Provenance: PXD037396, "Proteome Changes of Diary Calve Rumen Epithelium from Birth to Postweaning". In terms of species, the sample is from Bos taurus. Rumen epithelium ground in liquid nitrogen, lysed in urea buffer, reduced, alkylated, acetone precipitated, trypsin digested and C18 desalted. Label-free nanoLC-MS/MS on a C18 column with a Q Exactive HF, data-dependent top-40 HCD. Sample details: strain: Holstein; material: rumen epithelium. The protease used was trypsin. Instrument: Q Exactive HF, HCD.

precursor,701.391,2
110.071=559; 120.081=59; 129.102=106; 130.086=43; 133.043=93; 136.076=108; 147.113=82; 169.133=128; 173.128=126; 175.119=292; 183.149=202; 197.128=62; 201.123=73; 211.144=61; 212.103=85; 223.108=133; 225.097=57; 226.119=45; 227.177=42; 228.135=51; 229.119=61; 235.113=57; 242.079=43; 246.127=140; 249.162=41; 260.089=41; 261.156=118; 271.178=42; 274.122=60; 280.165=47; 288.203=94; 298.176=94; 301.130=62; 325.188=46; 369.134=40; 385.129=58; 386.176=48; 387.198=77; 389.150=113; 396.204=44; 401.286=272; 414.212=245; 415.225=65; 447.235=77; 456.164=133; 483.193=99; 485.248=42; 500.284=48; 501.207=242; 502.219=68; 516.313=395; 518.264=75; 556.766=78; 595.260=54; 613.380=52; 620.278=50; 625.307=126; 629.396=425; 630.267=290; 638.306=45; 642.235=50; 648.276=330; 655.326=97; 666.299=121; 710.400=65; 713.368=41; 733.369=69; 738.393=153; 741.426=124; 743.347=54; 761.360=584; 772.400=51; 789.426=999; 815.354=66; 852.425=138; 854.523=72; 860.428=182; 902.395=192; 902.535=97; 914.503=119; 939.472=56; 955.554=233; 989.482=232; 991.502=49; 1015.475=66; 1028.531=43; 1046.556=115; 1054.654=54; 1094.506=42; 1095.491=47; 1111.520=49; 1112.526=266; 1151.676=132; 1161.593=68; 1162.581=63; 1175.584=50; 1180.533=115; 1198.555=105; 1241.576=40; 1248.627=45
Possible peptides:
#1 SYPVTIQLLPDR (confident)
Molecular formula: C64H104N16O19
Calculated monoisotopic mass: 1400.7664 Da
Matched intensity: 9%
Backbone bonds with an ion: 6 of 11
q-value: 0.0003
Precursor neutral mass: 1400.767 Da
Ion assignments: 136.08 is imm(Y), 175.12 is y1, 223.11 is a2, 387.20 is y3, 500.28 is y4, 741.43 is y6, 955.55 is y8, 1151.68 is y10